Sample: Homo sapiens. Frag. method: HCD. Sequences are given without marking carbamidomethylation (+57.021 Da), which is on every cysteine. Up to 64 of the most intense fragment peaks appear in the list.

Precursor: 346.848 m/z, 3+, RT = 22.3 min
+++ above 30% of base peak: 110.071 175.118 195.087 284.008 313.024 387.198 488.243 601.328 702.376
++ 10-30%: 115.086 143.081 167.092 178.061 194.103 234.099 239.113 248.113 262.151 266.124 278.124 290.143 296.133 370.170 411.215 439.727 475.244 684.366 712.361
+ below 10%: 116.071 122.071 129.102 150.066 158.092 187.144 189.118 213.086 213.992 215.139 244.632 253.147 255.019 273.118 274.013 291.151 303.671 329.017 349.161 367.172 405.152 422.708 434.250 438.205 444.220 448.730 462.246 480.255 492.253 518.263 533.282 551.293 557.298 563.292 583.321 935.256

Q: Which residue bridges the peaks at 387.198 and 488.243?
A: The two peaks differ by 101.045; this matches threonine (T), residue mass 101.048.

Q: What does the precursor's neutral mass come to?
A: Using (m/z − 1.00728) × 3, the mass is 1037.522 Da.

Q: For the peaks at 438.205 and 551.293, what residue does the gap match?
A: A residue mass of 113.084, that of leucine or isoleucine (L/I), matches the observed gap of 113.088.

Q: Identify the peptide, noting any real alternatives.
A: AAGHTLTPDR - 0.99

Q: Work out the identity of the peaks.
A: 110.07 -> H immonium, 115.09 -> a2, 143.08 -> b2, 158.09 -> y1-NH3, 167.09 -> GH-CO internal, 175.12 -> y1, 187.14 -> TL-CO internal, 194.10 -> y3²⁺, 195.09 -> GH internal, 213.09 -> PD internal, 215.14 -> TL internal, 239.11 -> HT internal, 266.12 -> AGH internal, 273.12 -> y2-NH3, 278.12 -> GHT-H2O internal, 290.14 -> y2, 296.13 -> GHT internal, 367.17 -> AGHT internal, 370.17 -> y3-NH3, 387.20 -> y3, 411.22 -> y7-H2O²⁺, 438.21 -> b5, 439.73 -> y8-H2O²⁺, 448.73 -> y8²⁺, 475.24 -> y9-H2O²⁺, 488.24 -> y4, 533.28 -> b6-H2O, 551.29 -> b6, 583.32 -> y5-H2O, 601.33 -> y5, 684.37 -> y6-H2O, 702.38 -> y6